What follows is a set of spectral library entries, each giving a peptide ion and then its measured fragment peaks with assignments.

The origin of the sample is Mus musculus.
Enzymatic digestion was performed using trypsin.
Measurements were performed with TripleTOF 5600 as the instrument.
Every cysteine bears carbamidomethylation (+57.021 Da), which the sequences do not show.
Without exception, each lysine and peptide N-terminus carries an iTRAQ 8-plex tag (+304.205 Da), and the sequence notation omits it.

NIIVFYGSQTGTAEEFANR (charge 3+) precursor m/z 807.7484
mz=136.076 | h=28 | assignment=imm Y
mz=175.119 | h=11 | assignment=y1
mz=213.090 | h=7
mz=221.093 | h=7 | assignment=int YG
mz=255.111 | h=6
mz=272.137 | h=7 | assignment=y2-NH3
mz=283.146 | h=12 | assignment=int FY-CO
mz=289.165 | h=7 | assignment=y2
mz=311.138 | h=7 | assignment=int FY
mz=360.201 | h=10 | assignment=y3
mz=418.253 | h=6
mz=419.253 | h=80 | assignment=b1
mz=504.345 | h=26 | assignment=a2
mz=507.267 | h=26 | assignment=y4
mz=531.336 | h=8
mz=532.338 | h=98 | assignment=b2
mz=617.425 | h=11 | assignment=a3
mz=636.310 | h=24 | assignment=y5
mz=645.423 | h=100 | assignment=b3
mz=744.490 | h=93 | assignment=b4
mz=745.468 | h=6
mz=765.352 | h=27 | assignment=y6
mz=836.374 | h=18
mz=836.399 | h=21 | assignment=y7
mz=863.565 | h=7 | assignment=a5
mz=891.555 | h=53 | assignment=b5
mz=937.410 | h=8
mz=937.435 | h=11 | assignment=y8
mz=976.427 | h=7
mz=976.451 | h=6 | assignment=y9-H2O
mz=994.458 | h=61 | assignment=y9
mz=1054.630 | h=8 | assignment=b6
mz=1077.493 | h=9 | assignment=y10-H2O
mz=1095.503 | h=37 | assignment=y10
mz=1095.530 | h=10
mz=1111.631 | h=6 | assignment=b7
mz=1205.555 | h=8 | assignment=y11-H2O
mz=1349.591 | h=10 | assignment=y13-H2O
mz=1367.606 | h=14 | assignment=y13
mz=1367.659 | h=8
Probability: 0.99

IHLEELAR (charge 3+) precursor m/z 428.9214
mz=110.070 | h=100 | assignment=imm H
mz=139.086 | h=8
mz=141.092 | h=12
mz=143.100 | h=12
mz=145.107 | h=6
mz=147.106 | h=11
mz=158.090 | h=13 | assignment=y1-NH3
mz=160.086 | h=22
mz=163.109 | h=5
mz=175.119 | h=24 | assignment=y1
mz=185.128 | h=5 | assignment=int LA
mz=197.127 | h=5
mz=201.183 | h=12
mz=203.182 | h=6
mz=215.139 | h=9 | assignment=int LE-CO
mz=219.191 | h=9
mz=223.157 | h=10 | assignment=int HL-CO
mz=229.129 | h=10 | assignment=y2-NH3
mz=231.099 | h=5 | assignment=int EE-CO
mz=241.081 | h=6 | assignment=int EE-H2O
mz=243.134 | h=13 | assignment=int LE
mz=251.150 | h=9 | assignment=int HL
mz=259.092 | h=11 | assignment=int EE
mz=304.223 | h=12
mz=305.208 | h=19
mz=305.209 | h=16 | assignment=cleaved tag
mz=313.183 | h=5
mz=322.189 | h=12
mz=359.240 | h=11 | assignment=y3
mz=372.176 | h=10 | assignment=int LEE
mz=390.297 | h=12 | assignment=a1
mz=418.292 | h=71 | assignment=b1
mz=433.268 | h=5
mz=436.245 | h=5
mz=488.279 | h=18 | assignment=y4
mz=555.351 | h=7
mz=555.357 | h=8 | assignment=b2
mz=599.322 | h=8 | assignment=y5-H2O
mz=617.326 | h=26 | assignment=y5
mz=730.408 | h=29 | assignment=y6
Probability: 0.99

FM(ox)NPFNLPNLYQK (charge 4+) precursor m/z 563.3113
mz=136.076 | h=74 | assignment=imm Y
mz=141.100 | h=26
mz=143.103 | h=57
mz=147.109 | h=33
mz=159.092 | h=22
mz=160.087 | h=76
mz=163.103 | h=38
mz=167.085 | h=24
mz=171.065 | h=43
mz=201.183 | h=100
mz=203.188 | h=52
mz=212.102 | h=43
mz=217.135 | h=28
mz=219.196 | h=65
mz=305.219 | h=46
mz=323.231 | h=26
mz=331.202 | h=35
mz=344.163 | h=24
mz=359.172 | h=50
mz=369.157 | h=22
mz=418.299 | h=97
mz=424.276 | h=23 | assignment=a1
mz=451.315 | h=98 | assignment=y1
mz=452.274 | h=58 | assignment=b1
mz=452.292 | h=28
mz=472.264 | h=22
mz=535.319 | h=29
mz=549.337 | h=28
mz=551.354 | h=22
mz=561.362 | h=31 | assignment=y2-H2O
mz=579.369 | h=52 | assignment=y2
mz=579.395 | h=22
mz=599.310 | h=33 | assignment=b2
mz=649.345 | h=34
mz=649.378 | h=33
mz=713.349 | h=97 | assignment=b3
mz=713.388 | h=33
mz=880.436 | h=38
mz=957.468 | h=23 | assignment=b5
mz=1071.525 | h=35
Probability: 0.99

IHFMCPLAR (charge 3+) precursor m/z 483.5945
mz=110.071 | h=100 | assignment=imm H
mz=133.041 | h=7 | assignment=imm C(cam)
mz=141.093 | h=12
mz=143.100 | h=6
mz=145.102 | h=7
mz=147.109 | h=11
mz=149.072 | h=5
mz=153.108 | h=8
mz=158.092 | h=11 | assignment=y1-NH3
mz=160.086 | h=10
mz=175.119 | h=20 | assignment=y1
mz=183.150 | h=14 | assignment=int PL-CO
mz=201.180 | h=5
mz=203.113 | h=6
mz=203.182 | h=7
mz=211.144 | h=9 | assignment=int PL
mz=229.124 | h=7 | assignment=y2-NH3
mz=246.151 | h=6 | assignment=y2
mz=251.120 | h=5
mz=257.141 | h=5
mz=282.183 | h=5
mz=304.224 | h=11
mz=305.206 | h=16
mz=371.175 | h=12 | assignment=int CPL
mz=390.296 | h=14 | assignment=a1
mz=418.289 | h=73 | assignment=b1
mz=419.285 | h=6
mz=439.268 | h=11 | assignment=y4-NH3
mz=455.314 | h=6
mz=456.293 | h=26 | assignment=y4
mz=527.349 | h=6 | assignment=a2
mz=555.346 | h=18
mz=555.350 | h=20 | assignment=b2
mz=599.288 | h=5 | assignment=y5-NH3
mz=616.318 | h=20 | assignment=y5
mz=702.416 | h=8 | assignment=b3
mz=747.360 | h=32 | assignment=y6
mz=747.390 | h=6
mz=894.417 | h=14
mz=894.447 | h=11 | assignment=y7
Probability: 0.99